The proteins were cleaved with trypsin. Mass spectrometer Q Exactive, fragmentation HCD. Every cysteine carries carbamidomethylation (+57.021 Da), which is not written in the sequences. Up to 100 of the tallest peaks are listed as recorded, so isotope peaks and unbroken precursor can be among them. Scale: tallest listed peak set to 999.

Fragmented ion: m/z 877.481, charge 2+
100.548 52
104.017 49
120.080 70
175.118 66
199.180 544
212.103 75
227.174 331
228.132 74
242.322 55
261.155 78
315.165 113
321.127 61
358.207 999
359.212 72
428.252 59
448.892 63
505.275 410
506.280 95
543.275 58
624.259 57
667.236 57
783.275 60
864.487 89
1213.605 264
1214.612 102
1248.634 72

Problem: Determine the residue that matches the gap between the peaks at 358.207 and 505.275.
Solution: They sit 147.068 apart, and that matches phenylalanine (F) (residue mass 147.068).

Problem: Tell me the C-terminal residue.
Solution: The residue is lysine (K).

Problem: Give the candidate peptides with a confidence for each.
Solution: LLNSLDSFVFLFPNK
Conf.: firm, 99%
Not ruled out: none

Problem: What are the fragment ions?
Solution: 358.207 -> y3; 199.180 -> a2; 505.275 -> y4; 227.174 -> b2; 1213.605 -> y10; 315.165 -> int(LNS); 1214.612 -> y10 isotope; 506.280 -> y4 isotope; 864.487 -> y7; 261.155 -> y2; 212.103 -> int(PN); 228.132 -> int(LN); 359.212 -> y3 isotope; 120.080 -> immonium F; 428.252 -> b4

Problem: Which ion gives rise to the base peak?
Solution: The ion y3 accounts for m/z 358.207: the last 3 residues (PNK), charge 1+.

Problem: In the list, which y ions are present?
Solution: y2, y3, y4, y7 and y10.

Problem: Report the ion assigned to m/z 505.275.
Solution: m/z 505.275, ion y4, the last 4 residues (FPNK), charge 1+.